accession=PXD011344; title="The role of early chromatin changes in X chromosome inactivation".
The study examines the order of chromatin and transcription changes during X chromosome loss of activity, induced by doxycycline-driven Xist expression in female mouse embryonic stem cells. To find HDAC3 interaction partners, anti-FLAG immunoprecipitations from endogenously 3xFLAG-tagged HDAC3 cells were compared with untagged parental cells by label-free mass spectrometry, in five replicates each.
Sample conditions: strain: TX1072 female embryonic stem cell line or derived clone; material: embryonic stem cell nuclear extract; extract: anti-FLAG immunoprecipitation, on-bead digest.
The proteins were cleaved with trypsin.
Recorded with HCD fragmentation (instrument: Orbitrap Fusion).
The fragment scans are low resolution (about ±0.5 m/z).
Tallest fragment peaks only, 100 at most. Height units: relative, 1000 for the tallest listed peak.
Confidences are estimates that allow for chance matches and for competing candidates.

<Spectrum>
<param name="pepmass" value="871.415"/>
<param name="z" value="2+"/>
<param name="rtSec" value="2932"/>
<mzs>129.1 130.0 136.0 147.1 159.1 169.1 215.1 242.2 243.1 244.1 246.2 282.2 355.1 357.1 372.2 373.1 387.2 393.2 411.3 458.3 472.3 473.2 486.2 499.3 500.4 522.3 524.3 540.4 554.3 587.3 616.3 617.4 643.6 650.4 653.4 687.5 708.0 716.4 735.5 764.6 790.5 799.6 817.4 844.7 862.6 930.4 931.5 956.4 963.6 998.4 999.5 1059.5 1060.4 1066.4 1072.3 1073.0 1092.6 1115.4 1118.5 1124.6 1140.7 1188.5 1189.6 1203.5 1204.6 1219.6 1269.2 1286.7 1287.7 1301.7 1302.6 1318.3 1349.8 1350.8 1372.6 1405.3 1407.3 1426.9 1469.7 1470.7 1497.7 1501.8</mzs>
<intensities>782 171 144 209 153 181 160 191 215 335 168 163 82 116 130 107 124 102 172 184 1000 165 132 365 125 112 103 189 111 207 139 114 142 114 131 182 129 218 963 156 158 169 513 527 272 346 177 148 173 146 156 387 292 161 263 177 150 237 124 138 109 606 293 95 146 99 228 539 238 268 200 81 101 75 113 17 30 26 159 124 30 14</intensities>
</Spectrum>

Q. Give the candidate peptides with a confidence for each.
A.
- SGQPALEELTEDPEAR, probability 0.99

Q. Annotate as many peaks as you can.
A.
246.2	y2 +AR
472.3	y4 +PE
587.3	y5 +D
716.4	y6 +E
817.4	y7 +T
930.4	y8 +L
1059.5	y9 +E
1188.5	y10 +E
1301.7	y11 +L
1372.6	y12 +A
1469.7	y13 +P
735.5	y13²⁺
799.6	y14²⁺ +Q
554.3	b6
357.1	y3-H2O
862.6	precursor-H2O²⁺
473.2	y4+i
931.5	y8+i
1060.4	y9+i
1189.6	y10+i
1302.6	y11+i
1470.7	y13+i